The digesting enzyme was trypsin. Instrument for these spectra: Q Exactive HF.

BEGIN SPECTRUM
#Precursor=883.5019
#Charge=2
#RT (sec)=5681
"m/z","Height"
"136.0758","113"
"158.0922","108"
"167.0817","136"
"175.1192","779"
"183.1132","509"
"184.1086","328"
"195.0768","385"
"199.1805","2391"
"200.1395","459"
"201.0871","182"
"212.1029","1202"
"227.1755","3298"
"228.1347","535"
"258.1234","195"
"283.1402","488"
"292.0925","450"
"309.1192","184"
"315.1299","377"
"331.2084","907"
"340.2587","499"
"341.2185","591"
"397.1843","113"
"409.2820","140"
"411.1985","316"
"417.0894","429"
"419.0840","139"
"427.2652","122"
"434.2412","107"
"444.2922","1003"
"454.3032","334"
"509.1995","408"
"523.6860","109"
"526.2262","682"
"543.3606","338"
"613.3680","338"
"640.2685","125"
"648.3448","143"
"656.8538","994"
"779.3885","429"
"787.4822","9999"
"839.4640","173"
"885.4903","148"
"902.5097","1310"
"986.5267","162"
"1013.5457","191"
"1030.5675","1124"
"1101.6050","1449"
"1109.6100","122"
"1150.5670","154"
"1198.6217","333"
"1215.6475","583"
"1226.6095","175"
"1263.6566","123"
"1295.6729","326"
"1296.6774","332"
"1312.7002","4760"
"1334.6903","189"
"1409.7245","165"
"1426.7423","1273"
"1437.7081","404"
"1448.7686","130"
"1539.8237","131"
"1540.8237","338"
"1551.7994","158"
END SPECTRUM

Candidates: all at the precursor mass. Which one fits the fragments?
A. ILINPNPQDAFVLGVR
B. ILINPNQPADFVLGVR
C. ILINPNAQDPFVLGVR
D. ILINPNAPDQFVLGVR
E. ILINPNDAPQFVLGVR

Answer: C
Matching b and y ions: 13 for A, 13 for B, 16 for C, 14 for D and 13 for E.

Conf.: 0.99
Peak labels:
ion	m/z
y7	787.4822
y12	1312.7002
b2	227.1755
a2	199.1805
y10	1101.6050
y8	902.5097
y13	1426.7423
internal-NP	212.1029
y9	1030.5675
y4	444.2922
y12^2	656.8538
y3	331.2084
y1	175.1192
internal-PNAQD	526.2262
internal-LIN	341.2185
y11	1215.6475
internal-IN	228.1347
b3	340.2587
internal-PNA	283.1402
internal-IN-CO	200.1395
internal-AQD	315.1299
y5	543.3606
internal-PFVLGV	613.3680
b4	454.3032
y11-NH3	1198.6217
y12-NH3 isotope	1296.6774
internal-NP-CO	184.1086
y12-NH3	1295.6729
internal-PNAQ	411.1985
y9-NH3	1013.5457
y13-NH3	1409.7245
y8-NH3	885.4903
y12-NH3^2	648.3448
y14	1539.8237
y4-NH3	427.2652
internal-NPNA	397.1843
y1-NH3	158.0922